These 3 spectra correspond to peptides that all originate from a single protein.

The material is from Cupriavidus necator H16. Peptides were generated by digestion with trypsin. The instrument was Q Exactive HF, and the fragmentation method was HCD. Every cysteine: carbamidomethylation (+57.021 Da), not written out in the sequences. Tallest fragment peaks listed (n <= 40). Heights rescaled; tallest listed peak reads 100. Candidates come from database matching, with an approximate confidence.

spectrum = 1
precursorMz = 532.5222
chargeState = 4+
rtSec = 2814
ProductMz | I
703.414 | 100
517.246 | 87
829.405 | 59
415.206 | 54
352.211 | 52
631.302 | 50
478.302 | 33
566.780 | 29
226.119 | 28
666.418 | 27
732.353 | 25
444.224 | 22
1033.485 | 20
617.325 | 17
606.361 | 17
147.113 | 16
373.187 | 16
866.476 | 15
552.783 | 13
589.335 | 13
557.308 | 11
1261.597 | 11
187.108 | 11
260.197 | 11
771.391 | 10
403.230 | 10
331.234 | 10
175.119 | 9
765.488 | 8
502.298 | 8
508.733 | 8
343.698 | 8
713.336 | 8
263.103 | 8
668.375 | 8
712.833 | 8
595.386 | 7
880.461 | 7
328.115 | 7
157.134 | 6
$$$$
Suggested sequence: KRDWANFDVEYPQFALK
Confidence: very strong
Peak labels: {"y1": 147.113, "internal-PQ": 226.119, "y2": 260.197, "internal-FD": 263.103, "y3": 331.234, "y6-NH3^2": 343.698, "y6^2": 352.211, "internal-PQF": 373.187, "internal-PQFA": 444.224, "y4": 478.302, "b8-NH3^2": 508.733, "b8^2": 517.246, "internal-PQFAL": 557.308, "b9^2": 566.780, "y5-NH3": 589.335, "y5": 606.361, "b10^2": 631.302, "y6": 703.414, "b11^2": 712.833, "b11^2 M+1": 713.336, "b6": 771.391, "y7": 866.476, "b8": 1033.485, "b10": 1261.597}

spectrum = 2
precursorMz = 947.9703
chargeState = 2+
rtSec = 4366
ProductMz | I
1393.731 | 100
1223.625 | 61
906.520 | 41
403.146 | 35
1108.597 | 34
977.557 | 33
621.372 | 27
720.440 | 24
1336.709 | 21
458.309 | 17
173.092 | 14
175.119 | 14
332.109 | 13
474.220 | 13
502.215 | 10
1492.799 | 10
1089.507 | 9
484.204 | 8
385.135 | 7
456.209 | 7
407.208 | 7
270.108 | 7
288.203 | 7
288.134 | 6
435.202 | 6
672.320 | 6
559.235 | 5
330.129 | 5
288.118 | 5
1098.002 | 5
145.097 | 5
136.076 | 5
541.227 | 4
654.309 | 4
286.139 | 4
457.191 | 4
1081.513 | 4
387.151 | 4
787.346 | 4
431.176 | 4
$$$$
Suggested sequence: ATDDVGLDMAWVYGLIR
Confidence: very strong
Peak labels: {"immonium Y": 136.076, "a2": 145.097, "b2": 173.092, "y1": 175.119, "b3-H2O": 270.108, "internal-GLD": 286.139, "b3": 288.118, "y2": 288.203, "internal-DDV": 330.129, "internal-TDD": 332.109, "b4-H2O": 385.135, "internal-DDVG": 387.151, "b4": 403.146, "internal-TDDV": 431.176, "y4": 458.309, "a5": 474.220, "b5-H2O": 484.204, "b5": 502.215, "b6-H2O": 541.227, "b6": 559.235, "y5": 621.372, "b7-H2O": 654.309, "b7": 672.320, "y6": 720.440, "b8": 787.346, "y7": 906.520, "y8": 977.557, "y9": 1108.597, "y10": 1223.625, "y11": 1336.709, "y12": 1393.731, "y13": 1492.799}

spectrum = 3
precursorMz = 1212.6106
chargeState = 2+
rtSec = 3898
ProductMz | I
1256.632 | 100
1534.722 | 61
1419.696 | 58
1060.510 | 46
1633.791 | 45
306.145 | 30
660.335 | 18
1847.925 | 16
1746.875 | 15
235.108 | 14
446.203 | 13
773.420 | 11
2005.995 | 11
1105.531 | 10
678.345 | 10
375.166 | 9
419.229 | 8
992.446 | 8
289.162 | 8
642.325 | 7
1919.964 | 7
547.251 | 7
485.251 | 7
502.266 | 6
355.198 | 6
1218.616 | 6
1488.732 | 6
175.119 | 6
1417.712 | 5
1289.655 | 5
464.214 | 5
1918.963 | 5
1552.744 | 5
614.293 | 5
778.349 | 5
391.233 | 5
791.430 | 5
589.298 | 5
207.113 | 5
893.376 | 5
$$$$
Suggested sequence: AYAISATLVDYPVPSYVEYFR
Confidence: very strong
Peak labels: {"y1": 175.119, "a2": 207.113, "b2": 235.108, "b3": 306.145, "a4": 391.233, "b4": 419.229, "y3": 485.251, "y4": 614.293, "b7-H2O": 660.335, "b7": 678.345, "b8-H2O": 773.420, "b8": 791.430, "y8": 1060.510, "y10": 1256.632, "y11": 1419.696, "y12": 1534.722, "y13": 1633.791, "y14": 1746.875, "y15": 1847.925, "y16": 1918.963, "y16 M+1": 1919.964, "y17": 2005.995}

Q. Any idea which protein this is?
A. Lytic transglycosylase domain-containing protein (H16_A0250, Q0KF19).

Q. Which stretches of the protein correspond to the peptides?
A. AYAISATLVDYPVPSYVEYFR (67-87), KRDWANFDVEYPQFALK (135-151), ATDDVGLDMAWVYGLIR (484-500).

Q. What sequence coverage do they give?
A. 55 of 650 residues (8%).